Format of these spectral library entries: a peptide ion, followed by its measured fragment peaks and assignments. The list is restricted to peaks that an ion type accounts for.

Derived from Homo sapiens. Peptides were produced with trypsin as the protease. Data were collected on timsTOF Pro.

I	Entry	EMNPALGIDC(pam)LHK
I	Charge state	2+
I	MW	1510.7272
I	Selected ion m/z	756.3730
M/Z|relative abundance|Ion
357.125|270|b3-H2O
375.132|133|b3
396.224|118|internal NPAL
525.213|151|b5-H2O
526.202|232|b5-NH3
543.222|247|b5
569.309|601|y10^2+
626.331|365|y11^2+
686.334|180|y5
713.339|101|b7
747.369|131|p-H2O^2+
747.873|150|p-H2O^2+ iso1
799.417|208|y6
838.428|100|y7-H2O
856.434|1000|y7
969.521|254|y8
1119.593|111|y10-H2O
1137.612|311|y10
$$$$
Chance of being right: 99%

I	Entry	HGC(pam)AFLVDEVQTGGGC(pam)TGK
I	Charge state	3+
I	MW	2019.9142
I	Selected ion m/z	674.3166
M/Z|relative abundance|Ion
440.176|191|b4
450.182|117|internal GC(pam)AF
480.736|116|y10-H2O^2+
587.241|673|b5
593.272|243|y6
650.295|1000|y7
700.321|863|b6
751.341|919|y8
799.394|524|b7
862.377|281|y9-NH3
879.401|397|y9
914.419|332|b8
1043.466|715|b9
1142.528|158|b10
$$$$
Chance of being right: 99%